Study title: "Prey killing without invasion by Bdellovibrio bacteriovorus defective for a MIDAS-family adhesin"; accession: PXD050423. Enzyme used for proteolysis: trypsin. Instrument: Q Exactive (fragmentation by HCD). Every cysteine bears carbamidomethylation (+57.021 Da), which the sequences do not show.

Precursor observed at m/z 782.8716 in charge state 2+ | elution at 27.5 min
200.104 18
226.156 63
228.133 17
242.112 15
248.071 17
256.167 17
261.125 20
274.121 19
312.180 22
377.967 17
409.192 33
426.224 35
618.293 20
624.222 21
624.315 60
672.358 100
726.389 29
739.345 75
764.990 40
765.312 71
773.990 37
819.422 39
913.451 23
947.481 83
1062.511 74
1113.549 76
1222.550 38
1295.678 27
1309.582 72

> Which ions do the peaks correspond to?
312.180 [y2 +HR]; 426.224 [y3 +N]; 672.358 [y5 +FV]; 819.422 [y6 +F]; 947.481 [y7 +Q]; 1062.511 [y8 +D]; 1222.550 [y9 +C]; 1309.582 [y10 +S]; 256.167 [b3 +AAL]; 409.192 [y3-NH3]; 248.071 [internal SC]

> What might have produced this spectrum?
1. AALSCDQFFVNHR, confident, 99%

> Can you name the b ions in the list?
b3.

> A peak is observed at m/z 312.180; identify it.
That peak, m/z 312.180, is y2: the last 2 residues (HR), charge 1+.

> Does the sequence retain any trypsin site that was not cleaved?
Count: 0.